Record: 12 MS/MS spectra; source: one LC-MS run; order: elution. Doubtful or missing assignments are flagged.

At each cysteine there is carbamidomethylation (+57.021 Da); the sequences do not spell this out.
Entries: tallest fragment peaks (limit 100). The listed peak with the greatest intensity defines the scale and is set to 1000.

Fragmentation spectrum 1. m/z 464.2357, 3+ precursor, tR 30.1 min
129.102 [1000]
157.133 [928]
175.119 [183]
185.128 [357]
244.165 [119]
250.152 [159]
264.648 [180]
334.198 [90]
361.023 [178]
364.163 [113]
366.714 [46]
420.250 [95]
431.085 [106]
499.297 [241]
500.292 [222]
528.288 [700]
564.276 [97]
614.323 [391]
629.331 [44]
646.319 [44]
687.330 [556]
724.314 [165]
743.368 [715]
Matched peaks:
m/z 129.102: y1-H2O
m/z 250.152: b4(2+)
m/z 334.198: b6(2+)
m/z 364.163: y3
m/z 499.297: b4
m/z 564.276: y5
m/z 646.319: y11(2+)
m/z 724.314: y6
Leading candidate: VKRDPACTVCGK
Estimated confidence: high, 90%
Cleavages seen: 5 of 11

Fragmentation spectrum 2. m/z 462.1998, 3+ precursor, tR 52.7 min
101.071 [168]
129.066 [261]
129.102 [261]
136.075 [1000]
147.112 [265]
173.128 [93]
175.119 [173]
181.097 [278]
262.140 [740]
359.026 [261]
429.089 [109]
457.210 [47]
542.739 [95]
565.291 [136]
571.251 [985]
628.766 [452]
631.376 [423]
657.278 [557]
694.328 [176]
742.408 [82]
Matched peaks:
m/z 101.071: a2
m/z 129.066: b2
m/z 175.119: y1
m/z 457.210: y7(2+)
m/z 542.739: y9(2+)
m/z 571.251: y10(2+)
m/z 628.766: y11(2+)
m/z 657.278: y12(2+)
Leading candidate: AGDGGNGCMSFRR
Estimated confidence: very high, 99%
Cleavages seen: 6 of 12

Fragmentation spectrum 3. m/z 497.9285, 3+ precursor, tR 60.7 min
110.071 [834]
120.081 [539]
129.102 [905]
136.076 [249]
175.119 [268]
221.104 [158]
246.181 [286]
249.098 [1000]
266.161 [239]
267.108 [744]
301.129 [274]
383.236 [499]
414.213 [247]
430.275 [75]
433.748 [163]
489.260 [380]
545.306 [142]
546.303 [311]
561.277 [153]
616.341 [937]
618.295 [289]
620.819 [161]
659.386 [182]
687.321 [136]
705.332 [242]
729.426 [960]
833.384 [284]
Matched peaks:
m/z 110.071: imm H
m/z 120.081: imm F
m/z 136.076: imm Y
m/z 246.181: y2
m/z 383.236: y3
m/z 414.213: int(LYH)
m/z 546.303: y4
m/z 561.277: b4
m/z 618.295: b5
m/z 659.386: y5
m/z 687.321: b6-H2O
m/z 705.332: b6
m/z 833.384: b7
Leading candidate: FRQEGSQLYHKV
Estimated confidence: very high, 99%
Cleavages seen: 7 of 11
Likely also present: EHIADALAR (2+), giving y1 175.119, b2 267.108, y4 430.275, y5 545.306, y6 616.341, y7 729.426

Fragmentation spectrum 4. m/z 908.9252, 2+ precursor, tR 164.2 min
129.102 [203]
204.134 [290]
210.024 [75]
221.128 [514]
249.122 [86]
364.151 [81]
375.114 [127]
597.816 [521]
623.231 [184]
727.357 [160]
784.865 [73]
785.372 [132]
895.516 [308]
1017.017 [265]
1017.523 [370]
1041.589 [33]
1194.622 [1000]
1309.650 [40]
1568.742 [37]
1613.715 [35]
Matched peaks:
m/z 129.102: y1-H2O
m/z 204.134: y2
m/z 221.128: a2
m/z 249.122: b2
m/z 364.151: b3
m/z 375.114: int(DGSD)
m/z 597.816: y10(2+)
m/z 623.231: b6
m/z 727.357: y13(2+)
m/z 784.865: y14(2+)
m/z 785.372: y14(2+) M+1
m/z 895.516: y7
m/z 1194.622: y10
m/z 1309.650: y11
m/z 1568.742: y14
m/z 1613.715: b14
Leading candidate: TFDGSDPSDFRQFLGK
Estimated confidence: high, 90%
Cleavages seen: 6 of 15

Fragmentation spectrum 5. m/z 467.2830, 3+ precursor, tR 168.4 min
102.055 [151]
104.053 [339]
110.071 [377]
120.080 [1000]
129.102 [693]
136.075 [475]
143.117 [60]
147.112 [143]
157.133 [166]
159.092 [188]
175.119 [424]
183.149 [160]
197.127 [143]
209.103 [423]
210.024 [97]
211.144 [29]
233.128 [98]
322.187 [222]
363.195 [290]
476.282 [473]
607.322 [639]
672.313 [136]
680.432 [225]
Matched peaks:
m/z 104.053: imm M
m/z 175.119: y1
m/z 363.195: y3
m/z 476.282: y4
m/z 607.322: y5
m/z 680.432: b6
Leading candidate: LKDLPIIMITSR
Estimated confidence: high, 90%
Cleavages seen: 5 of 11

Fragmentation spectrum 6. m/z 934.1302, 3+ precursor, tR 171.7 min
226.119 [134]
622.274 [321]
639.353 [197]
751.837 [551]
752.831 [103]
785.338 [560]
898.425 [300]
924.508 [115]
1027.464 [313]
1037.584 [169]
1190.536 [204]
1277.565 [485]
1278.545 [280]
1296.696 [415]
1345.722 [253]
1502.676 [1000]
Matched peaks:
m/z 226.119: int(PQ)
m/z 622.274: y5
m/z 751.837: y12(2+)
m/z 785.338: y6
m/z 898.425: y7
m/z 1027.464: y8
m/z 1190.536: y9
m/z 1277.565: y10
m/z 1502.676: y12
Leading candidate: AKKPTDWVITGTPQSYEIYGCMVR
Estimated confidence: high, 90%
Cleavages seen: 7 of 23

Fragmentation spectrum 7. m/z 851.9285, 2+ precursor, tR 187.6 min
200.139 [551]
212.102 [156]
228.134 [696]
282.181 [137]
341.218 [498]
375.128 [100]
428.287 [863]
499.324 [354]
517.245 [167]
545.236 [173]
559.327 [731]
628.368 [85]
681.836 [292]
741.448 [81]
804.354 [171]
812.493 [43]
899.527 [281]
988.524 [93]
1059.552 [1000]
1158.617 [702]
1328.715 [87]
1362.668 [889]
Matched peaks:
m/z 282.181: int(PAL)
m/z 375.128: b4
m/z 428.287: y4
m/z 499.324: y5
m/z 517.245: a6
m/z 545.236: b6
m/z 628.368: y6
m/z 741.448: y7
m/z 812.493: y8
m/z 899.527: y9
m/z 1059.552: y10
m/z 1158.617: y11
m/z 1328.715: y13
Leading candidate: AGMDGLVCSALEAPALK
Estimated confidence: very high, 99%
Cleavages seen: 9 of 16

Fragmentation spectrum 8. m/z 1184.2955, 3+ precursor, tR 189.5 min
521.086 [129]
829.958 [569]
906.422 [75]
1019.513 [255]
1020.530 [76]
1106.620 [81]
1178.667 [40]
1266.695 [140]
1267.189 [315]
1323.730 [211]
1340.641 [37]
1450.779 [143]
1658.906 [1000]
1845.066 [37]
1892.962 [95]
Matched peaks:
m/z 829.958: y17(2+)
m/z 906.422: b8
m/z 1019.513: b9
m/z 1266.695: y26(2+)
m/z 1267.189: y26(2+) M+1
m/z 1340.641: b12
m/z 1658.906: y17
m/z 1892.962: b18
Leading candidate: KDSQGNYIIGYTGPVISVPAGGKVETSALLYAGPK
Estimated confidence: low, 60%

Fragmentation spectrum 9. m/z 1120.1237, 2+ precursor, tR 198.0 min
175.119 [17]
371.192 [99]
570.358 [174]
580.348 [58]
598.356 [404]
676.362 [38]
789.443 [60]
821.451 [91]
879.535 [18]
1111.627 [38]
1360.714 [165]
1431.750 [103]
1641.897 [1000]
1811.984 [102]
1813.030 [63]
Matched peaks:
m/z 175.119: y1
m/z 371.192: int(AEGL)
m/z 570.358: a6
m/z 580.348: b6-H2O
m/z 598.356: b6
m/z 676.362: y6
m/z 789.443: y7
m/z 821.451: y15(2+)
m/z 879.535: b9
m/z 1111.627: prec-NH3(2+)
m/z 1360.714: y12
m/z 1431.750: y13
m/z 1641.897: y15
m/z 1811.984: y17
Leading candidate: KVAEGLPLAGQTWVLTGTLER
Estimated confidence: high, 90%
Cleavages seen: 7 of 20

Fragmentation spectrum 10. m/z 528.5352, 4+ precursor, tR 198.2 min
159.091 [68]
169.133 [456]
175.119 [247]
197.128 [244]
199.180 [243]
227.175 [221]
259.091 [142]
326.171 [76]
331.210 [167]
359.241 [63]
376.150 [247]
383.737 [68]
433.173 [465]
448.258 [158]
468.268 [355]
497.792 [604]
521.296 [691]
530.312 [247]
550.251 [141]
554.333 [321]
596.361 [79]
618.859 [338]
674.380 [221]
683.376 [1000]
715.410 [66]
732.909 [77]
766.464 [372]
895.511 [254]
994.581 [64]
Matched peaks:
m/z 169.133: int(VP-CO)
m/z 175.119: y1
m/z 197.128: int(VP)
m/z 259.091: int(EE)
m/z 326.171: int(PVE)
m/z 331.210: y3
m/z 376.150: b3-H2O
m/z 383.737: y7(2+)
m/z 433.173: b4-H2O
m/z 448.258: y8(2+)
m/z 468.268: y4
m/z 497.792: y9(2+)
m/z 521.296: y14(3+)
m/z 550.251: b5
m/z 554.333: y10(2+)
m/z 596.361: y5
m/z 618.859: y11(2+)
m/z 674.380: y12-H2O(2+)
m/z 683.376: y12(2+)
m/z 732.909: y13(2+)
m/z 766.464: y7
m/z 895.511: y8
m/z 994.581: y9
Leading candidate: ETYGVPVEEIVEGIKHGVR
Estimated confidence: very high, 99%
Cleavages seen: 12 of 18

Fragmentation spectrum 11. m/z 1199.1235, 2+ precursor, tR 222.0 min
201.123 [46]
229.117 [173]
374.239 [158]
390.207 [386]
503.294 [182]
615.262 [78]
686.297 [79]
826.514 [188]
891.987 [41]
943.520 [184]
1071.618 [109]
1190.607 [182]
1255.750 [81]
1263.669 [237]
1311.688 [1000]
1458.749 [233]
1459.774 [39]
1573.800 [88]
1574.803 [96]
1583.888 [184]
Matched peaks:
m/z 374.239: y3
m/z 615.262: b6
m/z 686.297: b7
m/z 891.987: y17(2+)
m/z 943.520: y9
m/z 1071.618: y10
m/z 1190.607: prec-NH3(2+)
m/z 1255.750: y12
m/z 1583.888: y15
Leading candidate: AADLDEAQAQEALKAAENALNLK
Estimated confidence: high, 90%
Cleavages seen: 7 of 22

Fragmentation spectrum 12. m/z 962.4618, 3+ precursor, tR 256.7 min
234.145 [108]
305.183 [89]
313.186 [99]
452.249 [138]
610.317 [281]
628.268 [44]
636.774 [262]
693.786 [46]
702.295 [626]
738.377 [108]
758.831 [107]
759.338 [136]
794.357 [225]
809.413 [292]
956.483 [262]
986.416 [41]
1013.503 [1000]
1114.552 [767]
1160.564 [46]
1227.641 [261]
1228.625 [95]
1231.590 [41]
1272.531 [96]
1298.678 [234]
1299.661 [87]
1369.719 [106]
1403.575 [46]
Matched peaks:
m/z 234.145: y2
m/z 305.183: y3
m/z 313.186: b3
m/z 452.249: y4
m/z 610.317: y6
m/z 738.377: y7
m/z 809.413: y8
m/z 956.483: y9
m/z 986.416: b9
m/z 1013.503: y10
m/z 1114.552: y11
m/z 1227.641: y12
m/z 1272.531: b12
m/z 1298.678: y13
m/z 1369.719: y14
m/z 1403.575: b13
Leading candidate: QAIDSDNNQTGQMLAALTGFAQGTFASK
Estimated confidence: very high, 99%
Cleavages seen: 16 of 27

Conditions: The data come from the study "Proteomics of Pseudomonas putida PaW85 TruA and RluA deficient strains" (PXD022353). Sample: Pseudomonas putida KT2440. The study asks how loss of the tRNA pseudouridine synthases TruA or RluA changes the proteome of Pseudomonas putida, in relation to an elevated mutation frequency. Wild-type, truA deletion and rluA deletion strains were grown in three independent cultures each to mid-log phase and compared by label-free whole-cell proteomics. Conditions of this sample: strain: PaW85 (KT2440 isogenic); material: whole cells; genotype: truA deletion; medium: M9 glucose + casamino acids; time: mid-log phase. Digested with trypsin. The experiment used LTQ Orbitrap XL as its mass spectrometer.